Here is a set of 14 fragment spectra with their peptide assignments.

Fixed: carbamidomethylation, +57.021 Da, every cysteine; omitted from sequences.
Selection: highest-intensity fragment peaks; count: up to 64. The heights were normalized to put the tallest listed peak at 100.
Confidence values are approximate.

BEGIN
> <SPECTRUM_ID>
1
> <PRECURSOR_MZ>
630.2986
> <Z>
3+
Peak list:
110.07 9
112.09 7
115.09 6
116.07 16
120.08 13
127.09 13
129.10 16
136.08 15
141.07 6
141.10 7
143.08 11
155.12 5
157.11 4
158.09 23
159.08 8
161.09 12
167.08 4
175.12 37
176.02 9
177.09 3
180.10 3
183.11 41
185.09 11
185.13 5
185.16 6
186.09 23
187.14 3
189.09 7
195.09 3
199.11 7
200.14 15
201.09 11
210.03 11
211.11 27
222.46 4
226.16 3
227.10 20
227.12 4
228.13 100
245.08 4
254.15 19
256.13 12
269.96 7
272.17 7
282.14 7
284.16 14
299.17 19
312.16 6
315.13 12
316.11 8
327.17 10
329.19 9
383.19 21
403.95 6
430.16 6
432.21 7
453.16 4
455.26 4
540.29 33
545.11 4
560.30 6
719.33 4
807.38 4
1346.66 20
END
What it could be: {"INAEDPEYNFRPNPGR": 0.90}
Fragment matches: 112.09: Imm-R-NH3; 120.08: Imm-F; 136.08: Imm-Y; 157.11: y1-H2O; 158.09: y1-NH3; 175.12: y1; 186.09: int(NA); 199.11: int(PE-CO); 200.14: a2; 201.09: int(AE); 211.11: b2-NH3; 227.10: int(PE); 228.13: b2; 282.14: b3-NH3; 299.17: b3; 312.16: y3-NH3; 315.13: int(NAE); 316.11: int(AED); 329.19: y3; 430.16: int(NAED); 540.29: y5; 807.38: int(PEYNFR); 1346.66: y11

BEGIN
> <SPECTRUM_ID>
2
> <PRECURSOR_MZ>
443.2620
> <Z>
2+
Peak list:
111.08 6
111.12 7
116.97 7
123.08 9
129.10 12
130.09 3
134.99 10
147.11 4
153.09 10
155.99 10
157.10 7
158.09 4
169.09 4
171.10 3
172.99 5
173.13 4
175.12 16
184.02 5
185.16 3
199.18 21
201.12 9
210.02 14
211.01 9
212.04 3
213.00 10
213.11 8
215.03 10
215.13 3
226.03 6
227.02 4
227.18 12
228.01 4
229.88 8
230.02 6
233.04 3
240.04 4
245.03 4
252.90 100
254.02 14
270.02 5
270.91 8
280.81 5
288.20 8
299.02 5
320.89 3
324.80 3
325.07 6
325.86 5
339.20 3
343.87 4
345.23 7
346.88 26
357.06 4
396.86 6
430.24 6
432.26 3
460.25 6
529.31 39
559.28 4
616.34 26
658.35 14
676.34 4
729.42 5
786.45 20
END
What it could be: {"VGLSPASVR": 0.99}
Fragment matches: 129.10: a2; 157.10: b2; 158.09: y1-NH3; 175.12: y1; 339.20: b4-H2O; 432.26: y4; 529.31: y5; 616.34: y6; 729.42: y7; 786.45: y8

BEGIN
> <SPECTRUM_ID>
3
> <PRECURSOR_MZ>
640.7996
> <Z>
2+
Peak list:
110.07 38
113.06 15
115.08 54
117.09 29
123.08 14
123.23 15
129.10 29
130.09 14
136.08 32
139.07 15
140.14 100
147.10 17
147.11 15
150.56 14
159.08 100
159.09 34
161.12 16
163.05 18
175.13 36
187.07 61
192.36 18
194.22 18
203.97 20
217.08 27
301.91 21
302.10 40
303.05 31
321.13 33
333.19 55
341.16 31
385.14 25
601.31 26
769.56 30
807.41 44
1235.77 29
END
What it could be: {"DADTAGVGFNWK": 0.90}
Fragment matches: 129.10: y1-H2O; 130.09: y1-NH3; 147.11: y1; 159.08: a2; 159.09: Imm-W; 187.07: b2; 302.10: b3; 333.19: y2; 385.14: b4-H2O; 807.41: y7

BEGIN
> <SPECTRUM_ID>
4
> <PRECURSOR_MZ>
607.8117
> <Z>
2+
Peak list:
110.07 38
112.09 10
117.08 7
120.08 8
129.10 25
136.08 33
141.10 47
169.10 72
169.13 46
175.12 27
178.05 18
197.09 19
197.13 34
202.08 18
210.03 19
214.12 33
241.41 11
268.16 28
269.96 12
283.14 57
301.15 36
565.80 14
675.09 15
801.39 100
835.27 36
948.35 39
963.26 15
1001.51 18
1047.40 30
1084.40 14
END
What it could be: {"VNSLPSHFGEK": 0.90}
Fragment matches: 110.07: Imm-H; 120.08: Imm-F; 129.10: y1-H2O; 197.09: b2-NH3; 214.12: b2; 283.14: b3-H2O; 301.15: b3; 801.39: y7; 1001.51: y9

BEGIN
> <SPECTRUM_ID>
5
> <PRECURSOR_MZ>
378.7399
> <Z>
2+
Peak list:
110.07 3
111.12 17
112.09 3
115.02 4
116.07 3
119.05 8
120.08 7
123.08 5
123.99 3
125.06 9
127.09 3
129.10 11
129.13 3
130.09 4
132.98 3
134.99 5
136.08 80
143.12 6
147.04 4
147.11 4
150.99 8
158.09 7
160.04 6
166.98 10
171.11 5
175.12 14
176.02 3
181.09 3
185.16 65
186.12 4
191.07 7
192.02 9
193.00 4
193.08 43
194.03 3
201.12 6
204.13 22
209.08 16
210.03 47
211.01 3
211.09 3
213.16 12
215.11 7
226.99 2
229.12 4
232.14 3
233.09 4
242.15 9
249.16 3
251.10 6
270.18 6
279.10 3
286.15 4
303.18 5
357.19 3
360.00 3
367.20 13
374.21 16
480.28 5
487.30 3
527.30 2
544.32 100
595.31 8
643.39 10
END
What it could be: {"LVGLAAGR": 0.99}
Fragment matches: 112.09: Imm-R-NH3; 158.09: y1-NH3; 175.12: y1; 185.16: a2; 213.16: b2; 215.11: y2-NH3; 232.14: y2; 242.15: int(GLA); 270.18: b3; 286.15: y3-NH3; 303.18: y3; 357.19: y4-NH3; 374.21: y4; 487.30: y5; 527.30: y6-NH3; 544.32: y6; 643.39: y7

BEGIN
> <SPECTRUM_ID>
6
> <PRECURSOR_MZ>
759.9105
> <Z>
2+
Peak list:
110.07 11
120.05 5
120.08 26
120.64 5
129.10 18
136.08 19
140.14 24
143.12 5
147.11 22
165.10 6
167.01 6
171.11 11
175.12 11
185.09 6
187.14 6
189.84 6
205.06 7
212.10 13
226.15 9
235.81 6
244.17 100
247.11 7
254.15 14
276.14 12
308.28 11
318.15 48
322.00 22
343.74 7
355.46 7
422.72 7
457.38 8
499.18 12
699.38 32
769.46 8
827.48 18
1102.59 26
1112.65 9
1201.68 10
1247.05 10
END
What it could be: {"IGM(ox)VFQKPNPFPK": 0.99}
Fragment matches: 120.08: Imm-F; 129.10: y1-H2O; 143.12: a2; 147.11: y1; 171.11: b2; 205.06: int(GM(ox)); 212.10: int(PN); 226.15: y2-H2O; 244.17: y2; 247.11: int(M(ox)V); 254.15: b3-CH4SO; 276.14: int(FQ); 318.15: b3; 699.38: y6; 827.48: y7; 1102.59: y9; 1201.68: y10

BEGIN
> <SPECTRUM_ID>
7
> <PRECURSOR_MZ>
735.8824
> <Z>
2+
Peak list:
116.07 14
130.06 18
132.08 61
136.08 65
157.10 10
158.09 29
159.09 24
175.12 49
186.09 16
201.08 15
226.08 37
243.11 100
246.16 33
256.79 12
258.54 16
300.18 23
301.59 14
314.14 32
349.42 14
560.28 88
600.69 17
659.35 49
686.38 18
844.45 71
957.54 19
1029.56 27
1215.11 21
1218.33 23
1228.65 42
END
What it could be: {"NQAEALSAPETALR": 0.90}
Fragment matches: 158.09: y1-NH3; 175.12: y1; 201.08: int(AE); 226.08: b2-NH3; 243.11: b2; 314.14: b3; 686.38: y6; 844.45: y8; 957.54: y9; 1228.65: y12

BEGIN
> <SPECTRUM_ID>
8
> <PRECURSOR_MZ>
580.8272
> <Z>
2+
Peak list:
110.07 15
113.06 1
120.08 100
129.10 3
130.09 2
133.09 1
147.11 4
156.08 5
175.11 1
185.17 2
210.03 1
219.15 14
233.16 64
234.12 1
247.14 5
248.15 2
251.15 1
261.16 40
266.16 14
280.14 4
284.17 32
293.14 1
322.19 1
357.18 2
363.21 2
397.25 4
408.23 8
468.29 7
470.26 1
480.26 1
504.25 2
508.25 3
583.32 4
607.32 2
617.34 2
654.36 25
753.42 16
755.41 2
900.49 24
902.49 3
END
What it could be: {"FLFVADAIHK": 0.99}
Fragment matches: 110.07: Imm-H; 120.08: Imm-F; 129.10: y1-H2O; 130.09: y1-NH3; 147.11: y1; 219.15: int(FV-CO); 233.16: a2; 247.14: int(FV); 251.15: int(IH); 261.16: b2; 266.16: y2-H2O; 284.17: y2; 322.19: int(AIH); 357.18: int(VADA); 397.25: y3; 408.23: b3; 468.29: y4; 583.32: y5; 654.36: y6; 753.42: y7; 900.49: y8

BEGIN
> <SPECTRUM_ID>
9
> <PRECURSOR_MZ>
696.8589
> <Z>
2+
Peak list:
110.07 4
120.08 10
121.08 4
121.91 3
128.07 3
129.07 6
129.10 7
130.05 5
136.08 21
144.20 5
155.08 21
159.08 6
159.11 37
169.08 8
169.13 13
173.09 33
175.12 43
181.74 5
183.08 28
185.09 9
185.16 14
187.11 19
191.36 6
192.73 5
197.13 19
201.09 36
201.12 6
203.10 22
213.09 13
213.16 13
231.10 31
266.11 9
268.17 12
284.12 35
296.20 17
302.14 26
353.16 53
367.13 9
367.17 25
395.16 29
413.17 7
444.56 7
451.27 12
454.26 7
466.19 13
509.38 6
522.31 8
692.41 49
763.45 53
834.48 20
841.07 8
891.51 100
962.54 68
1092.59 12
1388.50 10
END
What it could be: {"EATEAGAAGLAYIR": 0.99}
Fragment matches: 129.07: int(AG); 136.08: Imm-Y; 173.09: a2; 175.12: y1; 183.08: b2-H2O; 201.09: b2; 203.10: int(TE-CO); 213.09: int(TE-H2O); 231.10: int(TE); 284.12: b3-H2O; 302.14: b3; 413.17: b4-H2O; 451.27: y3; 522.31: y4; 692.41: y6; 763.45: y7; 834.48: y8; 891.51: y9; 962.54: y10

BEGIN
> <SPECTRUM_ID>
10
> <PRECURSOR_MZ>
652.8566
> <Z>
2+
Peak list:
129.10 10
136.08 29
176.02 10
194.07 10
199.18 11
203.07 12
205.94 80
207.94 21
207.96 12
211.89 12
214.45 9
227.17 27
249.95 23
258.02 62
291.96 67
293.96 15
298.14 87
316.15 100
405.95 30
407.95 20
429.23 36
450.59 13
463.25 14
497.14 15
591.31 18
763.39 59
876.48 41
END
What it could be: {"DSIILATGATGTGK": 0.90}
Fragment matches: 129.10: y1-H2O; 199.18: int(II-CO); 203.07: b2; 227.17: int(II); 298.14: b3-H2O; 316.15: b3; 429.23: b4; 463.25: y5; 591.31: y7; 763.39: y9; 876.48: y10

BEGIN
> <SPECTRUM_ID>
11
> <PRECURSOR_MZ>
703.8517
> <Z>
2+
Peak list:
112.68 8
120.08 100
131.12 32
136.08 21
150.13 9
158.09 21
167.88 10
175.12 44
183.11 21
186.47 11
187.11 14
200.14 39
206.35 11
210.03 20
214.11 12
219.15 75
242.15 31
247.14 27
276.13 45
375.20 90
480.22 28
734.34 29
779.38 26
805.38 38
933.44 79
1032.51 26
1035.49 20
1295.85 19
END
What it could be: {"VFQVQAQSNETR": 0.99}
Fragment matches: 120.08: Imm-F; 158.09: y1-NH3; 175.12: y1; 219.15: a2; 247.14: b2; 276.13: int(FQ); 375.20: b3; 734.34: y6; 805.38: y7; 933.44: y8; 1032.51: y9

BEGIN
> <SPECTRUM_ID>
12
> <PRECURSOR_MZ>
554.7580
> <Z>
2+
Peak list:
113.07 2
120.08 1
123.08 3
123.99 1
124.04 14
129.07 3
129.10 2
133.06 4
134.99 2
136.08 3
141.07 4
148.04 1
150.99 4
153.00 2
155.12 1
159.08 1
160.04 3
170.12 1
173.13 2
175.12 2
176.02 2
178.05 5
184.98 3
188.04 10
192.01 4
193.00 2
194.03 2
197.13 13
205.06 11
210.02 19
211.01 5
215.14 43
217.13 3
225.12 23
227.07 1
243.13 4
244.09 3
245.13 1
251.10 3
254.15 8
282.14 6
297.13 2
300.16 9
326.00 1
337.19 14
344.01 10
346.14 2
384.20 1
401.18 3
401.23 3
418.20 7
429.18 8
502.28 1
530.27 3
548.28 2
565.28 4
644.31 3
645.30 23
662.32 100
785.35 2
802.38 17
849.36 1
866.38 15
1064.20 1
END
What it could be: {"ELGM(ox)PFREN": 0.99}
Fragment matches: 120.08: Imm-F; 133.06: y1; 205.06: int(GM(ox)); 215.14: a2; 217.13: int(PF-CO); 225.12: b2-H2O; 243.13: b2; 244.09: y2-H2O; 245.13: int(PF); 282.14: b3-H2O; 300.16: b3; 401.18: y3-NH3; 401.23: int(PFR); 418.20: y3; 429.18: b4-H2O; 530.27: int(PFRE); 565.28: y4; 644.31: y5-H2O; 645.30: y5-NH3; 662.32: y5; 802.38: y7-CH4SO; 849.36: y7-NH3; 866.38: y7

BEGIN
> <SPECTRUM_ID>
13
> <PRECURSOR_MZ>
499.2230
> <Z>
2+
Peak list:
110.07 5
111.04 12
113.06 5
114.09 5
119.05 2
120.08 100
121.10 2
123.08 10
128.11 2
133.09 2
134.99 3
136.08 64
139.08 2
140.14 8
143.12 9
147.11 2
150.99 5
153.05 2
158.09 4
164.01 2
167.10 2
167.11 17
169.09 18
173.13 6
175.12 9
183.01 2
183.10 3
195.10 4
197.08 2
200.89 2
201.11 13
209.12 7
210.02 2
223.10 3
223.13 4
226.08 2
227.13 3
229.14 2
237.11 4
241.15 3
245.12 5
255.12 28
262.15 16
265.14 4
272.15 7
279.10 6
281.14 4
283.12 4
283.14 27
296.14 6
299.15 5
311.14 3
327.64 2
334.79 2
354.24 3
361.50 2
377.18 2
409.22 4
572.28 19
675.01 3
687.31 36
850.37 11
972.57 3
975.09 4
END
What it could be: {"FYDYFSR": 0.99}
Fragment matches: 120.08: Imm-F; 136.08: Imm-Y; 158.09: y1-NH3; 175.12: y1; 245.12: y2-NH3; 262.15: y2; 279.10: int(YD); 283.14: a2; 311.14: b2; 409.22: y3; 572.28: y4; 687.31: y5; 850.37: y6

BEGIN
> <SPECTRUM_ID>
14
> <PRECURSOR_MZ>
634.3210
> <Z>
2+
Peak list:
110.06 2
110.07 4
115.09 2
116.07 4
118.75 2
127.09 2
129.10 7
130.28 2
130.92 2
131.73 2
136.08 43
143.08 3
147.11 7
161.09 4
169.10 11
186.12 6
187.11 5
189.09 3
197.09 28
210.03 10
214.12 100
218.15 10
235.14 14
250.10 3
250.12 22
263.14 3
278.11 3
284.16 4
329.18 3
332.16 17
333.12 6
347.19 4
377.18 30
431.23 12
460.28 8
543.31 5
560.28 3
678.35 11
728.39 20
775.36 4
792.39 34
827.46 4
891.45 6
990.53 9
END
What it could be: {"VNYVNAM(ox)IEAK": 0.99}
Fragment matches: 129.10: y1-H2O; 136.08: Imm-Y; 147.11: y1; 186.12: a2; 197.09: b2-NH3; 214.12: b2; 218.15: y2; 235.14: int(YV-CO); 250.12: int(NY-CO); 263.14: int(YV); 278.11: int(NY); 329.18: y3-H2O; 333.12: int(NAM(ox)); 347.19: y3; 377.18: b3; 460.28: y4; 543.31: y5-CH4SO; 678.35: y6; 728.39: y7-CH4SO; 775.36: y7-NH3; 792.39: y7; 827.46: y8-CH4SO; 891.45: y8; 990.53: y9-CH4SO

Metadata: This sample is of Synechococcus elongatus PCC 7942 = FACHB-805 origin. The proteins were cleaved with trypsin. Analysis was carried out on Q Exactive. Peaks come from MaxQuant's processed lists, in which most multiply charged fragments are given as 1+.